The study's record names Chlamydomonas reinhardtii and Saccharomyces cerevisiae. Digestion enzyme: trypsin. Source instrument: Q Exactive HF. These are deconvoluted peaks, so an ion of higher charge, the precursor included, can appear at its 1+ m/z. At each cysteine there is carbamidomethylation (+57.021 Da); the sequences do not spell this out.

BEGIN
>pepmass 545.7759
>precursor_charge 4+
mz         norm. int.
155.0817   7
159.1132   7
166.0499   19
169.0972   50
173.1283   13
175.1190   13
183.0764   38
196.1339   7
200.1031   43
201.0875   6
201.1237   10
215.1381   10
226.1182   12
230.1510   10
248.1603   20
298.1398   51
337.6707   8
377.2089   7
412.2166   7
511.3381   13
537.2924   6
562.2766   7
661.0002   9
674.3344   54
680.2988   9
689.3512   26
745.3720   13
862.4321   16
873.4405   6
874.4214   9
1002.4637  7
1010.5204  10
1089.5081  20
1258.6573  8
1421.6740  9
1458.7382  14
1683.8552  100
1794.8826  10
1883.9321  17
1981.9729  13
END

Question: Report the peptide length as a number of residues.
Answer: The peptide has 20 residues.

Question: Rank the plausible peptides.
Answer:
* AQPAEPQAEKKQEAPAEETK: 99%

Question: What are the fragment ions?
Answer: 169.10: internal PA | 183.08: b(2)-NH3 | 200.10: b(2) | 201.09: internal AE | 226.12: internal QP | 230.15: y(2)-H2O | 248.16: y(2) | 298.14: internal PAE | 337.67: y(6)++ | 661.00: y(18)+++ | 674.33: y(6) | 745.37: y(7) | 874.42: y(8) | 1002.46: y(9) | 1258.66: y(11) | 1458.74: y(13) | 1683.86: y(15) | 1794.88: y(16)-H2O | 1883.93: y(17)

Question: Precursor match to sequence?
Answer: The deviation from the calculated m/z of 545.7762 is -0.5 ppm.

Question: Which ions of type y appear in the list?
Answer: y2, y6, y7, y8, y9, y11, y13, y15, y17 and y18.

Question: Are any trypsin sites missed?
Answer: n = 2; after K10 and K11.